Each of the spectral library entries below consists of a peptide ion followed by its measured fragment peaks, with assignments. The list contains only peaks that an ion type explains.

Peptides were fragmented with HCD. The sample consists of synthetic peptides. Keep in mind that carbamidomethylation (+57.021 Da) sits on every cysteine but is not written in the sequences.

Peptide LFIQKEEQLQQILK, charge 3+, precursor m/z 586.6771
{120.08, 8} [immonium F];
{129.10, 2} [y1-H2O];
{147.11, 3} [y1];
{233.16, 37} [a2];
{242.15, 3} [int(IQ)];
{260.20, 3} [y2];
{261.16, 24} [b2];
{373.28, 1} [y3];
{374.24, 2} [b3];
{499.96, 4} [y12^3+];
{501.34, 3} [y4];
{508.77, 2} [b8^2+];
{548.98, 2} [y13^3+];
{581.00, 2} [prec-NH3^3+];
{612.37, 1} [y5-NH3];
{628.86, 11} [y10^2+];
{629.40, 4} [y5];
{683.89, 6} [y11-H2O^2+];
{692.89, 17} [y11^2+];
{740.43, 2} [y12-H2O^2+];
{742.48, 5} [y6];
{749.44, 100} [y12^2+];
{814.46, 2} [y13-NH3^2+];
{822.97, 30} [y13^2+];
{870.55, 2} [y7];
{888.49, 1} [b7];
{999.59, 2} [y8];
{1016.54, 2} [b8];
{1128.63, 3} [y9];
{1256.72, 2} [y10]
How sure: 99%

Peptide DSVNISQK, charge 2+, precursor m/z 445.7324
{129.10, 28} [y1-H2O];
{147.11, 21} [y1];
{159.11, 10} [int(SV-CO)];
{175.07, 33} [a2];
{187.11, 26} [int(SV)];
{203.07, 35} [b2];
{214.12, 11} [int(VN)];
{228.13, 13} [int(NI)];
{284.12, 34} [b3-H2O];
{362.20, 56} [y3];
{399.15, 9} [b4-NH3];
{437.22, 10} [prec-NH3^2+];
{475.29, 39} [y4];
{589.33, 100} [y5];
{688.40, 44} [y6]
How sure: 99%

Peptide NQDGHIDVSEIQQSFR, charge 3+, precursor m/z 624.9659
{175.12, 7} [y1];
{217.08, 7} [int(SE)];
{226.08, 7} [b2-NH3];
{242.15, 8} [int(IQ)];
{243.11, 13} [b2];
{322.19, 10} [y2];
{324.17, 11} [y5-H2O^2+];
{333.17, 11} [y5^2+];
{381.20, 6} [y6-NH3^2+];
{389.71, 19} [y6^2+];
{390.67, 8} [b7^2+];
{409.22, 34} [y3];
{440.20, 9} [b8^2+];
{474.71, 8} [b9-H2O^2+];
{483.72, 8} [b9^2+];
{537.28, 73} [y4];
{539.23, 22} [b10-H2O^2+];
{548.24, 31} [b10^2+];
{604.78, 8} [b11^2+];
{619.29, 7} [prec-NH3^3+];
{648.31, 18} [y5-NH3];
{665.34, 100} [y5];
{668.81, 6} [b12^2+];
{778.42, 33} [y6];
{780.33, 11} [b7];
{815.90, 23} [y14^2+];
{879.40, 17} [b8];
{907.47, 11} [y7];
{966.43, 8} [b9];
{994.50, 11} [y8];
{1077.46, 7} [b10-H2O];
{1078.45, 10} [b10-NH3];
{1095.47, 40} [b10];
{1208.56, 11} [b11]
How sure: 99%

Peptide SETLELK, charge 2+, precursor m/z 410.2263
{129.10, 1} [y1-H2O];
{130.09, 1} [y1-NH3];
{147.11, 5} [y1];
{189.09, 42} [a2];
{199.07, 1} [b2-H2O];
{215.14, 1} [int(TL)];
{217.08, 48} [b2];
{260.20, 12} [y2];
{293.18, 2} [y5-H2O^2+];
{300.12, 2} [b3-H2O];
{302.19, 2} [y5^2+];
{318.13, 5} [b3];
{344.18, 3} [int(ETL)];
{357.70, 1} [y6-H2O^2+];
{371.23, 3} [y3-H2O];
{389.24, 6} [y3];
{401.22, 59} [prec-H2O^2+];
{413.20, 2} [b4-H2O];
{457.27, 1} [int(TLEL)];
{502.32, 12} [y4];
{542.25, 3} [b5-H2O];
{560.26, 1} [b5];
{585.36, 2} [y5-H2O];
{603.37, 100} [y5];
{655.33, 1} [b6-H2O];
{714.40, 4} [y6-H2O];
{732.41, 5} [y6]
How sure: 99%

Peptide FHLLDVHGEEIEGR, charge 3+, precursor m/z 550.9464
{110.07, 4} [immonium H];
{120.08, 2} [immonium F];
{232.14, 9} [y2];
{237.14, 3} [int(VH)];
{257.14, 6} [a2];
{285.14, 53} [b2];
{361.19, 2} [y3];
{398.22, 13} [b3];
{431.73, 12} [b7^2+];
{460.24, 4} [b8^2+];
{463.72, 9} [y8^2+];
{474.27, 3} [y4];
{501.92, 45} [y13^3+];
{513.26, 100} [y9^2+];
{524.76, 5} [b9^2+];
{544.94, 18} [prec-H2O^3+];
{570.77, 6} [y10^2+];
{589.29, 5} [b10^2+];
{603.31, 4} [y5];
{626.33, 35} [b5];
{627.32, 37} [y11^2+];
{683.85, 100} [y12^2+];
{710.35, 8} [b12^2+];
{725.40, 4} [b6];
{732.35, 2} [y6];
{752.39, 2} [y13^2+];
{789.38, 15} [y7]
How sure: 99%

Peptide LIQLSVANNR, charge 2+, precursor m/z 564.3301
{159.11, 5} [int(SV-CO)];
{175.12, 11} [y1];
{187.11, 3} [int(SV)];
{199.18, 67} [a2];
{214.16, 15} [int(IQ-CO)];
{227.18, 21} [b2];
{242.15, 18} [int(IQ)];
{272.14, 7} [y2-NH3];
{289.16, 4} [y2];
{311.17, 4} [int(QLS-H2O)];
{329.18, 3} [int(QLS)];
{355.23, 24} [b3];
{386.18, 7} [y3-NH3];
{403.20, 13} [y3];
{442.24, 23} [y8-H2O^2+];
{457.21, 8} [y4-NH3];
{474.24, 47} [y4];
{573.31, 25} [y5];
{643.32, 6} [y6-NH3];
{660.34, 100} [y6];
{756.40, 4} [y7-NH3];
{773.43, 65} [y7];
{883.47, 7} [y8-H2O];
{884.46, 19} [y8-NH3];
{901.48, 57} [y8]
How sure: 99%